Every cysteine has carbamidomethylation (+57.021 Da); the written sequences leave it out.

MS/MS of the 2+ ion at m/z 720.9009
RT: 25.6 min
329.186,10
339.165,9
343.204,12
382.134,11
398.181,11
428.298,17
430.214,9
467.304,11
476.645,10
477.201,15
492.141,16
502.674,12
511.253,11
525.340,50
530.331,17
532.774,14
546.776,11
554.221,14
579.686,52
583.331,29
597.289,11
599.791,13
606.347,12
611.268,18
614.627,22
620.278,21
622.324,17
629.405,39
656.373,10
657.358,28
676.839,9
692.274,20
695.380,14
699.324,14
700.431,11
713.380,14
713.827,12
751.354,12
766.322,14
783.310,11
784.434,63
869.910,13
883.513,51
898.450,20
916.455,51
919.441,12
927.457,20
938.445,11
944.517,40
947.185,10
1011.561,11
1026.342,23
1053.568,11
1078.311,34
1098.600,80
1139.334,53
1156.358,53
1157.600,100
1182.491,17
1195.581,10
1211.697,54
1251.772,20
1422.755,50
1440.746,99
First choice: TQISQVQMPPAIK
Confidence: very high, 99%
Modified residues: none; Intensity explained: 28%; Cleavages seen: 7 of 12; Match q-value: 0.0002
Fragment matches: 343.20 b3; 525.34 y5; 606.35 y11²⁺; 656.37 y6; 657.36 b6; 784.43 y7; 883.51 y8; 898.45 b8-H2O; 916.46 b8; 1011.56 y9; 1098.60 y10; 1211.70 y11

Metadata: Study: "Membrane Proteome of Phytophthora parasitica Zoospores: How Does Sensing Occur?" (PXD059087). Sample organism: Phytophthora nicotianae. Conditions of this sample: material: zoospore flagella membrane fraction; time: zoospore stage; medium: V8 liquid medium, then 2% water agar for 7 days, zoospores released in water; extract: membrane-enriched (Mem-PER), SDS-PAGE gel band in-gel tryptic digest. Digested with trypsin. The peptides were measured on timsTOF Pro.